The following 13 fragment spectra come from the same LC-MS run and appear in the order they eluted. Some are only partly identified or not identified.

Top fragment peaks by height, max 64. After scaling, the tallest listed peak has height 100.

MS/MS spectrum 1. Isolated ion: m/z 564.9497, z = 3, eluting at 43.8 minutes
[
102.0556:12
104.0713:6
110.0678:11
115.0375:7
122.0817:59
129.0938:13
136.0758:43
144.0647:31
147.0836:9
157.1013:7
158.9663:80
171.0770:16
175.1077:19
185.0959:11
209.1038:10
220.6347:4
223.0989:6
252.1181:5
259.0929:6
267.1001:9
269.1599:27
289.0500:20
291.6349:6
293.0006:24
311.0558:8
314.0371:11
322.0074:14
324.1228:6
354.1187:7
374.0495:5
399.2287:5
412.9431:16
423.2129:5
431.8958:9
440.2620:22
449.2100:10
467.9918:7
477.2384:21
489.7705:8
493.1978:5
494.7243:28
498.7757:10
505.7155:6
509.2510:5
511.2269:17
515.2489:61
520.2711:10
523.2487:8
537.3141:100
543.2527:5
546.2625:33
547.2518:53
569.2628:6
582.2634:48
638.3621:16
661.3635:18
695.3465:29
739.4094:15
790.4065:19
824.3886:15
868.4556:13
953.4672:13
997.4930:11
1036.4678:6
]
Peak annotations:
440.2620	y4
220.6347	y4++
537.3141	y5 +P
269.1599	y5++
638.3621	y6 +T
739.4094	y7 +T
868.4556	y8 +E
997.4930	y9 +E
209.1038	b2 +HA
511.2269	b5 +SSQ
582.2634	b6 +A
291.6349	b6++
695.3465	b7 +I
824.3886	b8 +E
1036.4678	b10-H2O
569.2628	b11-H2O++
102.0556	E immonium
Best hit: HASSQAIEETTPPPAR picked at isotope +1, probability 99%
Explained intensity: 31%
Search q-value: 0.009
Order taken from the database: H1-A2, S3-Q5, P13-R16

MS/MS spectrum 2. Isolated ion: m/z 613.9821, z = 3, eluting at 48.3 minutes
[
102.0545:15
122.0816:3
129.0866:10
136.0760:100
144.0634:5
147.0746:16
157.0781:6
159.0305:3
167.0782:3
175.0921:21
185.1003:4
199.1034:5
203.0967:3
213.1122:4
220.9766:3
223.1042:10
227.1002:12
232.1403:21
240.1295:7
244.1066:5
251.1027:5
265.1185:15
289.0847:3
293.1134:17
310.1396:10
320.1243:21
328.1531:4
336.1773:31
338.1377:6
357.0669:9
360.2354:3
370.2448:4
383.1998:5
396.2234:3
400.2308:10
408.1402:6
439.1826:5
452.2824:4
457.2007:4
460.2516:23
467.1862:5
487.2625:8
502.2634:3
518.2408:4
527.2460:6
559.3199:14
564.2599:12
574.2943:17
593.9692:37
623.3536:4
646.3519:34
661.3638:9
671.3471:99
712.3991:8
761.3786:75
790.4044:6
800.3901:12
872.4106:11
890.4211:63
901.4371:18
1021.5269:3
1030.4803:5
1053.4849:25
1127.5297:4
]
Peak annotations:
400.2308	y3 +PQR
487.2625	y4 +S
574.2943	y5 +S
671.3471	y6 +P
336.1773	y6++
800.3901	y7 +E
901.4371	y8 +T
1030.4803	y9 +E
1127.5297	y10 +P
370.2448	b3 +QKL
712.3991	b6 +VNE
383.1998	y3-NH3
452.2824	b4-NH3
396.2234	b7-H2O++
1021.5269	b9-H2O
310.1396	internal PET-H2O
328.1531	internal PET
102.0545	E immonium
Best hit: QKLVNEPETEPSSPQR picked at isotope +1, probability 99%
Explained intensity: 28%
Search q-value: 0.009
Order taken from the database: Q1-L3, V4-E6, P14-R16

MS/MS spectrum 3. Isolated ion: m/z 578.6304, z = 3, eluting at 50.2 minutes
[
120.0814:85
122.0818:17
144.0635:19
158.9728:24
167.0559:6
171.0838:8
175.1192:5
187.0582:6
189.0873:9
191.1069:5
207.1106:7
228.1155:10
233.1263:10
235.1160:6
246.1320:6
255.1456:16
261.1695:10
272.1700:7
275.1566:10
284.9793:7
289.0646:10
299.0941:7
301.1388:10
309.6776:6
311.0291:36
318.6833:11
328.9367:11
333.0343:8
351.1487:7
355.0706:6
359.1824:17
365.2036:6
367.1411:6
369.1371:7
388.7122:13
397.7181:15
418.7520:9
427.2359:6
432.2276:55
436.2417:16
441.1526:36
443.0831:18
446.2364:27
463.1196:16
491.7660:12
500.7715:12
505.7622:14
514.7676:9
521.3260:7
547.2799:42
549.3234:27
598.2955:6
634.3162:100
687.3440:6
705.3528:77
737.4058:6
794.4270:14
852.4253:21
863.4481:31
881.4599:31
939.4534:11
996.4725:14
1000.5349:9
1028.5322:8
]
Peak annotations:
175.1192	y1 +R
272.1700	y2 +P
446.2364	y4 +SS
547.2799	y5 +T
634.3162	y6 +S
705.3528	y7 +A
852.4253	y8 +F
939.4534	y9 +S
996.4725	y10 +G
365.2036	b3 +ARH
436.2417	b4 +A
549.3234	b5 +L
318.6833	b6++ +S
737.4058	b7 +T
794.4270	b8 +G
397.7181	b8++
881.4599	b9 +S
1028.5322	b10 +F
514.7676	b10++
255.1456	y2-NH3
687.3440	y7-H2O
309.6776	b6-H2O++
388.7122	b8-H2O++
863.4481	b9-H2O
432.2276	b9-H2O++
505.7622	b10-H2O++
1000.5349	a10
189.0873	internal ST
120.0814	F immonium
Best hit: ARHALSTGSFASTSSPR picked at isotope +1, probability 99%
Explained intensity: 63%
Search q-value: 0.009
Order taken from the database: A1-H3

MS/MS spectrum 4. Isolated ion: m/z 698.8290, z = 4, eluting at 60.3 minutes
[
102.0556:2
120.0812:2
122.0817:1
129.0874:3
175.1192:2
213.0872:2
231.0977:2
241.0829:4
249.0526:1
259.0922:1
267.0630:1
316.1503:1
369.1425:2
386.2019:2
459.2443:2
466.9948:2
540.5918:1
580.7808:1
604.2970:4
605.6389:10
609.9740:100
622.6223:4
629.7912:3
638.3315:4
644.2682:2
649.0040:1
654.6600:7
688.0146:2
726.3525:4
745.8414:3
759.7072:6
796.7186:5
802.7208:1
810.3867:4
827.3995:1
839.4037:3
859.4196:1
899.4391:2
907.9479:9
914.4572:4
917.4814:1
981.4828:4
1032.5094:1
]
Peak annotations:
175.1192	y1 +R
917.4814	y8
459.2443	y8++
1032.5094	y9 +D
580.7808	y11++ +GA
745.8414	y14++ +SDQ
859.4196	y16++ +VK
907.9479	y17++ +P
605.6389	y17+++
981.4828	y18++ +F
654.6600	y18+++
759.7072	y21+++ +TDV
802.7208	y22+++ +Q(+0.98)
259.0922	b2 +EE
899.4391	y17-NH3++
241.0829	b2-H2O
369.1425	b3-H2O
102.0556	a1
231.0977	a2
316.1503	internal TDV
120.0812	F immonium
Best hit: EEQQ(+0.98)TDVFPVKSDQGADSSTQKNPR, probability 70% or EEQ(+0.98)QTDVFPVKSDQGADSSTQKNPR, probability 15% or EEQQTDVFPVKSDQGADSSTQKNPR picked at isotope +1, probability 5%
Either deamidation, or the instrument picked a heavier isotope.

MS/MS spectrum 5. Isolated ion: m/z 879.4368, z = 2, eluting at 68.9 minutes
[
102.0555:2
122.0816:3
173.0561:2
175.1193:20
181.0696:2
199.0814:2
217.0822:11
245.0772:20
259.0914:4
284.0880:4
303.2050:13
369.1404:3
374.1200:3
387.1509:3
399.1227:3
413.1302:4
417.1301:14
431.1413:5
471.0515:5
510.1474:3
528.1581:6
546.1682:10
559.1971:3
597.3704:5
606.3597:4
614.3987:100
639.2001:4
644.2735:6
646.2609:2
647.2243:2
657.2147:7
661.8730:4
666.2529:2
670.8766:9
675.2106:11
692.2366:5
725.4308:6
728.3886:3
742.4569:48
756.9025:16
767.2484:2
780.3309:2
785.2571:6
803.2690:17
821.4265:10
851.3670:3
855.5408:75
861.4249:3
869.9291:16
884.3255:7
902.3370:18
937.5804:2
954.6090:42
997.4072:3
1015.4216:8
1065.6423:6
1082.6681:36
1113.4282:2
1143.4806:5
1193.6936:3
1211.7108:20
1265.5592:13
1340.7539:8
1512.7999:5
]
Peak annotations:
175.1193	y1 +R
614.3987	y5
742.4569	y6 +Q
855.5408	y7 +L
954.6090	y8 +V
1082.6681	y9 +Q
1211.7108	y10 +E
606.3597	y10++
1340.7539	y11 +E
670.8766	y11++
728.3886	y12++ +D
1512.7999	y13 +G
756.9025	y13++
821.4265	y14++ +E
245.0772	b2 +DE
417.1301	b4 +GD
546.1682	b5 +E
675.2106	b6 +E
803.2690	b7 +Q
902.3370	b8 +V
1015.4216	b9 +L
1143.4806	b10 +Q
597.3704	y5-NH3
725.4308	y6-NH3
937.5804	y8-NH3
1065.6423	y9-NH3
1193.6936	y10-H2O
661.8730	y11-H2O++
284.0880	b3-H2O
528.1581	b5-H2O
785.2571	b7-H2O
884.3255	b8-H2O
997.4072	b9-H2O
217.0822	a2
869.9291	precursor-H2O++
173.0561	internal GD
259.0914	internal EE
369.1404	internal EEQ-H2O
374.1200	internal DEE
387.1509	internal EEQ
431.1413	internal EGDE
102.0555	E immonium
Best hit: DEGDEEQVLQPTIKR picked at isotope +1, probability 99%
Explained intensity: 87%
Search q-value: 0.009
Order taken from the database: P11-K14

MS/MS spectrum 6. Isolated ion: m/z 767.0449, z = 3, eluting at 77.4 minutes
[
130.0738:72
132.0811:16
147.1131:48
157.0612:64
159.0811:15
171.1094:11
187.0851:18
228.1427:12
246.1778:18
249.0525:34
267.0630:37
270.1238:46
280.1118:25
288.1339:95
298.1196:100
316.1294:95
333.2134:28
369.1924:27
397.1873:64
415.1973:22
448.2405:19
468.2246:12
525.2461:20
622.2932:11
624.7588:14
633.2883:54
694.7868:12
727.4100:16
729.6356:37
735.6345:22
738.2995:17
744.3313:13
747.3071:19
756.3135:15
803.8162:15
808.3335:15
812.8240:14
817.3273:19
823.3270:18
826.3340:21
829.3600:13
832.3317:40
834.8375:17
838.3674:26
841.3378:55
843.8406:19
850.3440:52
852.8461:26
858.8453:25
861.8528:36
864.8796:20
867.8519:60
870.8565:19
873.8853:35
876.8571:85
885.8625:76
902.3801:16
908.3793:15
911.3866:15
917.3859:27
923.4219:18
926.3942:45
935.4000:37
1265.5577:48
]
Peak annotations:
727.4100	y6
Best hit: QTAERVDGSEMPAAQPLQVDR picked at isotope +1, probability 60%

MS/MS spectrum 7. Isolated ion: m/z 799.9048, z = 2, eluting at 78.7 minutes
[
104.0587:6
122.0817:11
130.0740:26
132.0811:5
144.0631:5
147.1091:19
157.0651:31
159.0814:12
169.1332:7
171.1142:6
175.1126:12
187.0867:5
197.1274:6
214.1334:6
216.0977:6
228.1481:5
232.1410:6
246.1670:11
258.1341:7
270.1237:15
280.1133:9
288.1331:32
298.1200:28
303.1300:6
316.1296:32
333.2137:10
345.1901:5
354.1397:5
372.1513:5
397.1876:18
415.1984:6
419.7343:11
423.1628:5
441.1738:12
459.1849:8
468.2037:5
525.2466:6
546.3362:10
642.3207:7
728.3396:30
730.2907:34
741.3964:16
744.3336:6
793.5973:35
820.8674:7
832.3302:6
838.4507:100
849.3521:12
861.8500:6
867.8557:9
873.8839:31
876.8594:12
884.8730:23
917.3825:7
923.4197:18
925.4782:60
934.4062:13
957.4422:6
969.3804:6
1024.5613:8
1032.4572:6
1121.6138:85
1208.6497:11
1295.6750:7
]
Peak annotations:
232.1410	y2 +GR
838.4507	y8
419.7343	y8++
1024.5613	y10 +VS
1121.6138	y11 +P
1208.6497	y12 +S
1295.6750	y13 +S
216.0977	b3 +TGG
303.1300	b4 +S
372.1513	b5-H2O
459.1849	b6-H2O
397.1876	internal PPAM
Best hit: TGGSSSPVSPPPAMIGR picked at isotope +1, probability 99%
Explained intensity: 28%
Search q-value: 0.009
Order taken from the database: T1-G3, V8-S9, P10-I15, G16-R17

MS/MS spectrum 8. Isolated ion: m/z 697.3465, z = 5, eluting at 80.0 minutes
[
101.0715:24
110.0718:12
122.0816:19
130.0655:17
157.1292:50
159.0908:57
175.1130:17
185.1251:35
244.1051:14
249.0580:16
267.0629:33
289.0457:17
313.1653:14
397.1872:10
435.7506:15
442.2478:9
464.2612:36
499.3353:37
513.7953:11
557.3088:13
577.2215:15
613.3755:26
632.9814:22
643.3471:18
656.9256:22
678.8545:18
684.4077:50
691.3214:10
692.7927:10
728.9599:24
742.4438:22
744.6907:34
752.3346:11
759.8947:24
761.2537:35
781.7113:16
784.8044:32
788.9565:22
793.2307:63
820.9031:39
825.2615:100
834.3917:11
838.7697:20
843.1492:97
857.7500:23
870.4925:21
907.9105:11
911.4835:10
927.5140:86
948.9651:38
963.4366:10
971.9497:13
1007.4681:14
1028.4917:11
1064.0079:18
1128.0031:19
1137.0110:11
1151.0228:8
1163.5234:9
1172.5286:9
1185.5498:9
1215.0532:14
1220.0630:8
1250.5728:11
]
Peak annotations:
499.3353	y4
613.3755	y5 +N
684.4077	y6 +A
870.4925	y7 +W
435.7506	y7++
927.5140	y8 +G
464.2612	y8++
513.7953	y9++ +V
557.3088	y10++ +S
678.8545	y13++ +AGD
948.9651	y19++
632.9814	y19+++
911.4835	b7
1028.4917	b18++
1064.0079	b19++ +A
1185.5498	b22++ +AGD
1220.0630	b23-H2O++
101.0715	Q immonium
110.0718	H immonium
159.0908	W immonium
Best hit: LAQQQRWPNQ(+0.98)PTHPNNSGAAGDSVGWANPVKR, probability 40% or LAQQQRWPN(+0.98)QPTHPNNSGAAGDSVGWANPVKR, probability 35%
Too few site-determining ions to place the modification firmly.

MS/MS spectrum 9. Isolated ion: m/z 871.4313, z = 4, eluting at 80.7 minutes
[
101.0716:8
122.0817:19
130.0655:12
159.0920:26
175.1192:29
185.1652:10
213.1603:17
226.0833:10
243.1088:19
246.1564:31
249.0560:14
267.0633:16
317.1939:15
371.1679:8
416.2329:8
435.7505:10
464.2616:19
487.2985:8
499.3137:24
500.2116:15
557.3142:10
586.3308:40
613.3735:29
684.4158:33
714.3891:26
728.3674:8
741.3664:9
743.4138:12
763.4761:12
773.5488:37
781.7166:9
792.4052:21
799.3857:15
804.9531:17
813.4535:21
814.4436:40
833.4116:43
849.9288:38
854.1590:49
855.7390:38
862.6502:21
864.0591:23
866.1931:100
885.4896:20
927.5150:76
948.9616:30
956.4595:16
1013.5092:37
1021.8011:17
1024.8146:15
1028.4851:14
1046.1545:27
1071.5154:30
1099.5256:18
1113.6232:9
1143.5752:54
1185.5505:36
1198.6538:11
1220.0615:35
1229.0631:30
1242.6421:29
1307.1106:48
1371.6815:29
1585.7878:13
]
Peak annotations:
175.1192	y1 +R
613.3735	y5
684.4158	y6 +A
435.7505	y7++ +W
927.5150	y8 +G
464.2616	y8++
1113.6232	y10 +SV
557.3142	y10++
948.9616	y19++
1585.7878	y29++
956.4595	b16++
1028.4851	b18++ +SG
1099.5256	b20++ +AA
1185.5505	b22++ +GD
1229.0631	b23++ +S
1307.1106	b25++ +VG
833.4116	b14-H2O++
1220.0615	b23-H2O++
101.0716	Q immonium
159.0920	W immonium
Best hit: LAQQ(+0.98)QRWPNQPTHPNNSGAAGDSVGWANPVKR, probability 20% or LAQQQ(+0.98)RWPNQPTHPNNSGAAGDSVGWANPVKR, probability 20% or LAQQQRWPNQ(+0.98)PTHPNNSGAAGDSVGWANPVKR, probability 20% or LAQ(+0.98)QQRWPNQPTHPNNSGAAGDSVGWANPVKR, probability 15%
Too few site-determining ions to place the modification firmly.

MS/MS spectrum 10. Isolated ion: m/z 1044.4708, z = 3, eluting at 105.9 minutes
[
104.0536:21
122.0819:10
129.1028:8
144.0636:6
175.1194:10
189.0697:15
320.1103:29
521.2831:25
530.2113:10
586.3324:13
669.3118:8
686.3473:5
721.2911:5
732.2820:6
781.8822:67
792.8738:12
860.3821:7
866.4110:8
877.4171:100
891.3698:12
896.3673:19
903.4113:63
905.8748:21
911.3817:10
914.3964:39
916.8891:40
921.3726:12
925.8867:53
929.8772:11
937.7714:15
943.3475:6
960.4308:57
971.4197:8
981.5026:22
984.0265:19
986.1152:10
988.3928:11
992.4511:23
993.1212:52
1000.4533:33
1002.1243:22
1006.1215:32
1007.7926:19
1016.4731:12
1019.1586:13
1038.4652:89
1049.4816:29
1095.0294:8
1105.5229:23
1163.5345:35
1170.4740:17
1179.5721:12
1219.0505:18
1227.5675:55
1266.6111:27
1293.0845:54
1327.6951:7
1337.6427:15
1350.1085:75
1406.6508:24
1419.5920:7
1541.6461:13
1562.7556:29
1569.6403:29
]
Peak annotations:
175.1194	y1 +R
521.2831	y4 +QFA
877.4171	y8
1179.5721	y11 +SSK
1266.6111	y12 +S
1337.6427	y13 +A
1562.7556	y15 +PQ
781.8822	y15++
1095.0294	y21++
1163.5345	y22++ +D(+21.98)
1227.5675	y23++ +Q
1293.0845	y24++ +M
1350.1085	y25++ +N
1406.6508	y26++ +L
189.0697	b2 +MG
320.1103	b3 +M
943.3475	b8
1170.4740	b10 +LN
1569.6403	b14
860.3821	y8-NH3
1219.0505	y23-NH3++
530.2113	b5-NH3
1541.6461	a14
1038.4652	precursor-H2O+++
104.0536	M immonium
Best hit: MGMLNMQDLNPSSQPQASSSKPSGDQFAR and a sodium ion in place of a proton (+21.982 Da), position not fixed by the fragments, probability 90%

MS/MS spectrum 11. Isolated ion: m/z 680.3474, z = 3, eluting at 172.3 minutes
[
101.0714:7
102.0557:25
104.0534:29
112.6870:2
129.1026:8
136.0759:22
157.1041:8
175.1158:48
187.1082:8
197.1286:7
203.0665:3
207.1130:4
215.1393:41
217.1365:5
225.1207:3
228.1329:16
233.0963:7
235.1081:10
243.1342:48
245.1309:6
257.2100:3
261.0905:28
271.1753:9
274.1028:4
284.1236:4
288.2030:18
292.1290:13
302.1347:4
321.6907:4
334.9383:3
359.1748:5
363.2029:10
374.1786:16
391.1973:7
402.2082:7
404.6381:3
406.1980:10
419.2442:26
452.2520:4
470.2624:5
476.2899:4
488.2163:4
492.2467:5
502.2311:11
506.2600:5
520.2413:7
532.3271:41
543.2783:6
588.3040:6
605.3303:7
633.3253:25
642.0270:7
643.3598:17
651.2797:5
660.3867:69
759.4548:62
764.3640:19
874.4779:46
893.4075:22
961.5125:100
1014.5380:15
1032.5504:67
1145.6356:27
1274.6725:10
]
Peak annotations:
288.2030	y2 +LR
419.2442	y3 +M
532.3271	y4 +L
660.3867	y5 +Q
759.4548	y6 +V
874.4779	y7 +D
961.5125	y8 +S
1032.5504	y9 +A
1145.6356	y10 +L
1274.6725	y11 +E
243.1342	b2 +LE
406.1980	b3 +Y
633.3253	b6 +AGV
764.3640	b7 +M
893.4075	b8 +E
271.1753	y2-NH3
643.3598	y5-NH3
1014.5380	y9-H2O
225.1207	b2-H2O
215.1393	a2
605.3303	a6
203.0665	internal SD
207.1130	internal YA-CO
217.1365	internal LM-CO
228.1329	internal VQ
233.0963	internal ME-CO
235.1081	internal YA
245.1309	internal LM
261.0905	internal ME
274.1028	internal ASD
284.1236	internal SDV-H2O
292.1290	internal YAG
302.1347	internal SDV
359.1748	internal AGVM
391.1973	internal YAGV
101.0714	Q immonium
102.0557	E immonium
104.0534	M immonium
136.0759	Y immonium
Best hit: LEYAGVMELASDVQLMLR picked at isotope +1, probability 90%
Explained intensity: 82%
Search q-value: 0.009
Order taken from the database: L1-E2, A4-V6, L17-R18

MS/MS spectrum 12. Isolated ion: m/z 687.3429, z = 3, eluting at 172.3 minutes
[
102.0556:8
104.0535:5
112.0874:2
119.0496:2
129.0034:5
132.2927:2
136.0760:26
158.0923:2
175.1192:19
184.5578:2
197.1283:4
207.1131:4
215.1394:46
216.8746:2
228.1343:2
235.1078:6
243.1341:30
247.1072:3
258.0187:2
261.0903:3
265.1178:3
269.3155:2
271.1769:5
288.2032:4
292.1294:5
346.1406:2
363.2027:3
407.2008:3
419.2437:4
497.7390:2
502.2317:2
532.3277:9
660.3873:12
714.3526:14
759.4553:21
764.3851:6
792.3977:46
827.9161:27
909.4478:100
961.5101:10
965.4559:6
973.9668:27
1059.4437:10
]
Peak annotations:
175.1192	y1 +R
288.2032	y2 +L
419.2437	y3 +M
532.3277	y4 +L
660.3873	y5 +Q
759.4553	y6 +V
961.5101	y8 +SD
714.3526	y12++
792.3977	y14++ +GV
827.9161	y15++ +A
909.4478	y16++ +Y
973.9668	y17++ +E
243.1341	b2 +LE
158.0923	y1-NH3
271.1769	y2-NH3
965.4559	y17-NH3++
215.1394	a2
207.1131	internal YA-CO
228.1343	internal VQ
235.1078	internal YA
247.1072	internal E(+21.98)L-H2O
265.1178	internal E(+21.98)L
292.1294	internal YAG
102.0556	E immonium
104.0535	M immonium
112.0874	R-NH3 immonium
136.0760	Y immonium
Best hit: LEYAGVMELASDVQLMLR, carrying a sodium ion in place of a proton (+21.982 Da) at an undetermined site, probability 90%

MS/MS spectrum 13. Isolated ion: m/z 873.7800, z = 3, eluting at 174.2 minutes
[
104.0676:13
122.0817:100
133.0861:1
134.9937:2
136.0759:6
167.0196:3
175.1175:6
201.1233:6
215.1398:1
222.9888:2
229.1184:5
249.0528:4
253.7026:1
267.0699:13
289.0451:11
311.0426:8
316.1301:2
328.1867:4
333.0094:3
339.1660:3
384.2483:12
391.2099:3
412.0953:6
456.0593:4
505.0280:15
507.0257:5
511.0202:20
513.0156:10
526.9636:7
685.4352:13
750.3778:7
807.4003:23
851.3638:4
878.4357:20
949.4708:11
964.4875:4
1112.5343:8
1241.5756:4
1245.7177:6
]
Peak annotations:
175.1175	y1 +R
750.3778	y6
807.4003	y7 +G
878.4357	y8 +A
949.4708	y9 +A
1112.5343	y10 +Y
1241.5756	y11 +E
229.1184	b2 +EV
328.1867	b3 +V
1245.7177	b12
201.1233	a2
136.0759	Y immonium
Best hit: EVVLTPTHLAIAMEYAAGGELFER picked at isotope +2, probability 45% or EVVLTPTHIAIAMEYAAGGELFER picked at isotope +2, probability 45%
Mass alone cannot separate the I and L versions.

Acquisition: Sample: Arabidopsis thaliana. The study uses GFP-trap immunoprecipitation followed by mass spectrometry to define the subunit composition of Arabidopsis SWI/SNF complexes built around the BRM ATPase. Baits include BRM-GFP, BRD1-GFP, BDH2-GFP and SWP73B-YFP, and BRM-GFP pull-downs are repeated in brd double and triple mutant backgrounds, with and without proteasome inhibition by MG132. For digestion, trypsin was used. Instrument for these spectra: Orbitrap Exploris 480.